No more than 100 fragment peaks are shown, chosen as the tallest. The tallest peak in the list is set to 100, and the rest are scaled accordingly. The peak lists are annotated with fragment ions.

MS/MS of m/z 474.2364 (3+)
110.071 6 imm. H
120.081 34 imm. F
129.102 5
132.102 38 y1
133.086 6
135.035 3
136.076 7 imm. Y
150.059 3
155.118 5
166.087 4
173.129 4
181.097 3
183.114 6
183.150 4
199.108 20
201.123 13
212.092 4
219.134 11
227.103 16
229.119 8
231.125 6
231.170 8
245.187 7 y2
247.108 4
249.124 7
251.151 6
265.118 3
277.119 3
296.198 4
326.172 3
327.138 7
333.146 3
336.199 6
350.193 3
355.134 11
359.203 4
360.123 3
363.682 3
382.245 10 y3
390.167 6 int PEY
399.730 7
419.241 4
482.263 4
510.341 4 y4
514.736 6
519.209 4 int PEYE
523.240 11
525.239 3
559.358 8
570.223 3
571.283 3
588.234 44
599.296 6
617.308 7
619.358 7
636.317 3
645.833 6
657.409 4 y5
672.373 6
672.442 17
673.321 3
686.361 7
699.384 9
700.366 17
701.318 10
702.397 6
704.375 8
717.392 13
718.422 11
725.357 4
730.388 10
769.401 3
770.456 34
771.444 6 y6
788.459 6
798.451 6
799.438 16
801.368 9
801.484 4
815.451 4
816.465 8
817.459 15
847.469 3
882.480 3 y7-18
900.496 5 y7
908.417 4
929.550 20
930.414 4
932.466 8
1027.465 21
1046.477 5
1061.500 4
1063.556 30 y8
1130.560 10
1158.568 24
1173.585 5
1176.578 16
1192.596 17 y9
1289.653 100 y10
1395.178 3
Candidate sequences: {"MPEYENFKHLL": "almost certain, 99%"}
Chemical formula: C66H97N15O18S
Theoretical neutral mass: 1419.6857 Da
Precursor error: +1.2 ppm
Bonds covered: 10 of 10
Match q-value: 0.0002
Source protein: Protein transport protein Sec23B (SEC23B, Q15437)
Protein's organism: Homo sapiens
Observed mass: 1419.687 Da
Residues whose order the peaks leave open: none

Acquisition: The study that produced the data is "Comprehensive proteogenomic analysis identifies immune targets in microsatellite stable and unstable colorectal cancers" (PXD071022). The biological source of the sample is Homo sapiens. Experimental condition: material: primary tumor tissue (large intestine); clinical group: colorectal adenocarcinoma; extract: HLA class I peptides (W6/32 immunoprecipitation). Was there a digestion step? No, the peptides were measured without protease treatment. Mass spectrometer used: Orbitrap Ascend.